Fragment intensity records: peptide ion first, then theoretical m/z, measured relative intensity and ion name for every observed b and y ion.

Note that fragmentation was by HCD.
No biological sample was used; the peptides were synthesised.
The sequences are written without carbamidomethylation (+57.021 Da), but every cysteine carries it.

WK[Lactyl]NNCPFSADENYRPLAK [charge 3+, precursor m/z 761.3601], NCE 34
147.113 67 y1
218.150 19 y2
387.203 44 b2
428.287 27 y4
431.251 11 y7^2+
495.772 14 y8^2+
615.289 15 b4
632.320 33 y11^2+
705.854 13 y12^2+
747.451 20 y6
754.381 62 y13^2+
861.494 37 y7
990.537 40 y8
1105.564 55 y9
1176.601 53 y10
1263.633 100 y11
1410.701 19 y12
1507.754 99 y13

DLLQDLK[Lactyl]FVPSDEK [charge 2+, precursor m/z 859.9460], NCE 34
147.113 9 y1
229.118 14 b2
276.155 4 y2
342.202 5 b3
391.182 2 y3
411.206 71 y7^2+
470.261 100 b4
478.214 1 y4
575.267 50 y5
585.288 2 b5
674.336 8 y6
698.372 1 b6
821.404 7 y7
898.488 2 b7
1021.520 5 y8
1134.604 2 y9
1249.631 4 y10

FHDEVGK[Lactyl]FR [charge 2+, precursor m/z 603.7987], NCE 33
175.119 10 y1
285.135 47 b2
322.187 3 y2
400.162 10 b3
522.303 2 y3
529.204 5 b4
530.265 42 y8^2+
579.325 19 y4
628.273 2 b5
678.393 17 y5
685.294 1 b6
807.436 30 y6
885.410 1 b7
922.463 100 y7
1032.479 1 b8
1059.522 3 y8

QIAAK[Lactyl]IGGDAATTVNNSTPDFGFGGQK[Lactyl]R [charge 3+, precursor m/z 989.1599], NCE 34
175.119 32 y1
242.150 17 b2
313.187 8 b3
375.235 8 y2
384.224 10 b4
499.269 5 b10^2+
542.265 4 y9^2+
584.340 11 b5
590.791 11 y10^2+
617.337 26 y5
697.424 9 b6
754.446 7 b7
764.405 9 y6
821.426 34 y7
968.495 39 y8
1083.522 11 y9
1180.575 100 y10
1281.622 8 y11
1368.654 14 y12
1596.740 11 y14

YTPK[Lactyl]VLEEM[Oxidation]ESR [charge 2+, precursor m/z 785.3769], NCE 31
175.119 44 y1
262.151 30 y2
265.118 24 b2
391.194 6 y3
538.229 13 y4
562.287 3 b4
604.795 2 y9^2+
653.321 100 y10^2+
661.356 4 b5
667.272 13 y5
698.321 12 b11^2+
703.845 10 y11^2+
796.314 12 y6
909.398 47 y7
1008.467 50 y8
1208.583 9 y9
1305.635 18 y10
1395.635 1 b11

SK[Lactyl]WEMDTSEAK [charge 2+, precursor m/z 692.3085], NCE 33
147.113 42 y1
218.150 24 y2
288.155 80 b2
391.173 13 y7^2+
434.225 18 y4
474.235 14 b3
535.272 18 y5
650.299 16 y6
781.340 26 y7
910.382 17 y8
1096.462 100 y9

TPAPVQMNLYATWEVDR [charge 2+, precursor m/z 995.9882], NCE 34
175.119 87 y1
199.108 76 b2
270.145 45 b3
290.146 8 y2
367.198 21 b4
389.214 23 y3
466.266 14 b5
518.257 18 y4
594.325 5 b6
704.336 26 y5
805.384 38 y6
861.419 13 y14^2+
876.421 68 y7
952.492 5 b9
1039.484 100 y8
1152.568 49 y9
1266.611 92 y10
1397.652 81 y11
1525.710 62 y12
1624.779 23 y13
1721.832 47 y14
1792.869 20 y15

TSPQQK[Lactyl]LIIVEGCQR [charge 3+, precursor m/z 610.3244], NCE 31
175.119 68 y1
189.087 16 b2
260.618 4 y4^2+
286.140 38 b3
371.690 54 b6^2+
414.198 8 b4
428.232 38 b7^2+
484.774 17 b8^2+
520.230 15 y4
542.257 24 b5
742.373 100 b6
748.341 1 y6
820.943 12 y13^2+
827.927 12 b14^2+
855.457 74 b7
968.541 47 b8
1081.625 3 b9

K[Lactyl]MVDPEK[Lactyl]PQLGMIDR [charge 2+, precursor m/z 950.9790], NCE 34
175.119 34 y1
290.146 5 y2
332.164 46 b2
403.230 9 y3
431.232 25 b3
465.247 2 y8^2+
534.270 3 y4
546.259 13 b4
565.305 3 y9^2+
591.292 14 y5
643.312 3 b5
678.353 6 y11^2+
704.376 7 y6
772.355 2 b6
832.435 4 y7
929.487 96 y8
972.471 3 b7
1129.603 29 y9
1258.646 6 y10
1355.699 100 y11
1470.726 17 y12
1569.794 11 y13
1700.835 2 y14

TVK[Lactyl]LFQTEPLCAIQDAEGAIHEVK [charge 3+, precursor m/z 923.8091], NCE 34
147.113 39 y1
201.123 38 b2
246.181 14 y2
401.239 100 b3
512.283 44 y4
514.324 20 b4
625.367 14 y5
753.425 33 y7
882.468 28 y8
953.505 35 y9
1068.532 47 y10
1196.591 45 y11
1309.675 32 y12
1380.712 70 y13

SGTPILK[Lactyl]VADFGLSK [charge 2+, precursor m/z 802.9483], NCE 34
147.113 22 y1
234.145 3 y2
347.229 94 y3
551.319 3 y5
629.838 4 b12^2+
680.398 3 y12^2+
737.383 3 y7
836.451 8 y8
1036.567 2 y9
1149.651 3 y10
1258.668 100 b12
1458.784 11 b14

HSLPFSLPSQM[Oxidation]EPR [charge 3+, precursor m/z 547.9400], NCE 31
175.119 52 y1
225.098 20 b2
272.172 100 y2
335.171 12 b6^2+
338.182 51 b3
430.700 85 y7^2+
435.235 15 b4
547.785 85 b10^2+
582.303 17 b5
621.303 6 b11^2+
669.336 35 b6
676.308 11 y5
709.361 13 y12^2+
763.340 42 y6
782.420 33 b7
860.393 67 y7
966.504 3 b9

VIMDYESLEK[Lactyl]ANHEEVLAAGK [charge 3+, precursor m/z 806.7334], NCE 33
147.113 24 y1
204.134 59 y2
213.160 100 b2
275.171 69 y3
346.208 54 y4
459.227 8 b4
459.293 26 y5
477.256 2 y9^2+
558.361 10 y6
569.796 3 y11^2+
669.854 10 y12^2+
687.404 10 y7
734.376 15 y13^2+
790.918 6 y14^2+
816.446 11 y8
834.434 26 y15^2+
898.955 12 y16^2+
953.505 15 y9
980.487 14 y17^2+
1038.000 20 y18^2+
1067.548 24 y10
1103.520 25 y19^2+
1138.585 23 y11
1338.701 20 y12
1467.744 16 y13
1580.828 6 y14
1667.860 6 y15
1860.832 4 b15

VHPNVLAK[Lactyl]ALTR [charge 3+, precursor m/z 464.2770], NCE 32
175.119 63 y1
195.129 1 y3^2+
237.135 39 b2
274.153 5 b5^2+
276.167 47 y2
330.706 7 y5^2+
366.214 3 b7^2+
389.251 52 y3
448.230 27 b4
460.288 100 y4
466.272 7 b8^2+
501.790 4 b9^2+
529.322 10 y9^2+
547.299 51 b5
660.404 87 y5
731.441 90 y6
844.525 6 y7
931.536 3 b8
1002.573 6 b9
1057.636 2 y9